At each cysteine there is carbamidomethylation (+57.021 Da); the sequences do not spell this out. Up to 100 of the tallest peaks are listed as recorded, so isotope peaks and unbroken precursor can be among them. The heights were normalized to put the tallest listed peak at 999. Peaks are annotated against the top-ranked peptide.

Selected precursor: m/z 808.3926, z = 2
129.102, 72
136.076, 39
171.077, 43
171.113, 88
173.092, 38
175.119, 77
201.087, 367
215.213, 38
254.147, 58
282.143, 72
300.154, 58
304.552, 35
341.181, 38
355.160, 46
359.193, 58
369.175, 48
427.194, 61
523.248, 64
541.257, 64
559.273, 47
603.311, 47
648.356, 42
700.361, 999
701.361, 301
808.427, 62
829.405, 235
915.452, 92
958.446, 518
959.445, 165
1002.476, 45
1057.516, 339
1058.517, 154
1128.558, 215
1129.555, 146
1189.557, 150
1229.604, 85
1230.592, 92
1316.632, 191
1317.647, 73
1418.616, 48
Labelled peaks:
- 171.11: internal-AV
- 173.09: a(2)
- 175.12: y(1)
- 201.09: b(2)
- 282.14: b(3)-H2O
- 300.15: b(3)
- 359.19: internal-AVST
- 369.18: b(4)-H2O
- 541.26: b(6)-H2O
- 559.27: b(6)
- 603.31: y(5)
- 700.36: y(6)
- 701.36: y(6) isotope
- 829.41: y(7)
- 958.45: y(8)
- 959.45: y(8) isotope
- 1057.52: y(9)
- 1058.52: y(9) isotope
- 1128.56: y(10)
- 1129.56: y(10) isotope
- 1229.60: y(11)
- 1316.63: y(12)
Peptide call: EAVSTAVEEPPTTQ[+0.9840]R
Estimated confidence: 95%
PTMs: deamidation on Q14
Monoisotopic mass: 1614.7737 Da
Explained intensity: 80%
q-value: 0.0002
Protein match: Ankyrin-2 (Ank2, Q8C8R3)
Residues: 3173-3187
Stretches of unproven order: E1-A2, P11-Q14

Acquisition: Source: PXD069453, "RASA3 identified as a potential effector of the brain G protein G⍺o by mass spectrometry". The sample was prepared from Mus musculus. Recorded for this sample: material: whole brain lysate immunoprecipitate; treatment: control IgG IP; extract: gel plug in-gel tryptic digest. Digest: trypsin. The fragmentation method was HCD, and the measurements were made on Q Exactive Plus.